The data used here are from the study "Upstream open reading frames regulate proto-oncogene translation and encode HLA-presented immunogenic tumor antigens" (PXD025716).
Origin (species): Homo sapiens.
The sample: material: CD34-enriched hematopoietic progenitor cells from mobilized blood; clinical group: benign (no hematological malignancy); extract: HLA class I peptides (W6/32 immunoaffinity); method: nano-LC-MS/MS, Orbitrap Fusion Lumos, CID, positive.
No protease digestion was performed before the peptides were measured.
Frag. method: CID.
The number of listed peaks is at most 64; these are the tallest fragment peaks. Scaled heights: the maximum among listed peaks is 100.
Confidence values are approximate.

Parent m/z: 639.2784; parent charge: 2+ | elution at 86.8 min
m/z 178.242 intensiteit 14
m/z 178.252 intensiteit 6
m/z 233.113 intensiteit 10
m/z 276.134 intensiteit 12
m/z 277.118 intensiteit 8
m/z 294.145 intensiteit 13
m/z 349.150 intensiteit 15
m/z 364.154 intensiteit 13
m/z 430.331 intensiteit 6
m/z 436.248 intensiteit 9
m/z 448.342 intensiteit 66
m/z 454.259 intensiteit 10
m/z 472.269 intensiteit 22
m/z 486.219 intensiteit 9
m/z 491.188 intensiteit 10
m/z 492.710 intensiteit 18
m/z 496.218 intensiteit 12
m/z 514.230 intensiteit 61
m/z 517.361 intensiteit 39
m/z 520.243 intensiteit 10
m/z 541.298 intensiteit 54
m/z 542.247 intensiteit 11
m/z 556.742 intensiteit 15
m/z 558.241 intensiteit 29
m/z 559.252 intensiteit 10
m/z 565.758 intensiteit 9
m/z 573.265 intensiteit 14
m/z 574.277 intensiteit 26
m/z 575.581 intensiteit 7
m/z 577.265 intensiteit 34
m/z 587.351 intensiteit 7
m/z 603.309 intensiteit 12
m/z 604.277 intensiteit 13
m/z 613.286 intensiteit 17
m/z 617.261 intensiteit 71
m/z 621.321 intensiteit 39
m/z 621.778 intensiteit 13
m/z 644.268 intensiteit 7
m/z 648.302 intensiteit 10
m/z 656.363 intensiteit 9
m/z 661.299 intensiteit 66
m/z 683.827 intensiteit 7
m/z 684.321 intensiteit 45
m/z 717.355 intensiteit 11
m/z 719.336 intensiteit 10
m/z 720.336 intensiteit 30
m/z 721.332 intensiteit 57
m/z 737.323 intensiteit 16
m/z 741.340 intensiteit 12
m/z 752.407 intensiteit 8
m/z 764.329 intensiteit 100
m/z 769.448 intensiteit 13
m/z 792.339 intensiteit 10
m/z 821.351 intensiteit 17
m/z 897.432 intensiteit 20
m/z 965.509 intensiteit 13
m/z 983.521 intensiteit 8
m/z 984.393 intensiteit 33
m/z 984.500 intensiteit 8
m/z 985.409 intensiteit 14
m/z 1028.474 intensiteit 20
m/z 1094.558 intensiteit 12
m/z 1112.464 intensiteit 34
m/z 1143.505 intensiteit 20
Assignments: 294.145 [y2 +QF] | 514.230 [y4 +GY] | 661.299 [y5 +F] | 792.339 [y6 +M] | 486.219 [b4] | 617.261 [b5 +M] | 764.329 [b6 +F] | 821.351 [b7 +G] | 1112.464 [b9 +YQ] | 276.134 [y2-H2O] | 277.118 [y2-NH3] | 496.218 [y4-H2O] | 644.268 [y5-NH3] | 349.150 [internal-GYQ]
Call: QEDLMFGYQF - very strong, 99%
Elemental formula: C59H80N12O18S
Theoretical neutral mass: 1276.5434 Da
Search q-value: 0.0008
Observed mass: 1276.542 Da